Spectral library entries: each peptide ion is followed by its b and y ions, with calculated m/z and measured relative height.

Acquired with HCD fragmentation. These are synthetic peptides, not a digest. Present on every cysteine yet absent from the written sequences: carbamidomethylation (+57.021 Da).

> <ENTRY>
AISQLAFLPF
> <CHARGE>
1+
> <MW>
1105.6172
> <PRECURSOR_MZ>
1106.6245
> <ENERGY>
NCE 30
M/Z Intensity Ion
166.086 137 y(1)
185.128 404 b(2)
263.139 572 y(2)
272.160 371 b(3)
400.219 889 b(4)
513.303 350 b(5)
584.340 654 b(6)
731.409 999 b(7)
844.493 245 b(8)

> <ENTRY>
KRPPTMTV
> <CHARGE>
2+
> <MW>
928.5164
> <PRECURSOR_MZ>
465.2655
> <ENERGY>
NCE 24
M/Z Intensity Ion
118.086 613 y(1)
219.134 593 y(2)
285.203 310 b(2)
356.202 167 b(6)^2
406.726 999 b(7)^2
580.357 83 b(5)
645.328 708 y(6)
711.397 578 b(6)

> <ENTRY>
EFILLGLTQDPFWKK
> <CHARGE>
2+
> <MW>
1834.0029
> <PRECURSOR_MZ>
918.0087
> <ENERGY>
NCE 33
M/Z Intensity Ion
147.113 53 y(1)
275.208 161 y(2)
277.118 999 b(2)
390.202 969 b(3)
461.287 144 y(3)
503.286 288 b(4)
525.274 20 y(8)^2
608.355 34 y(4)
610.327 37 y(10)^2
616.370 53 b(5)
666.869 60 y(11)^2
673.392 80 b(6)
705.408 915 y(5)
723.411 74 y(12)^2
779.953 25 y(13)^2
820.435 84 y(6)
948.494 69 y(7)
1049.542 254 y(8)
1162.625 84 y(9)
1219.647 654 y(10)
1332.731 262 y(11)
1445.815 128 y(12)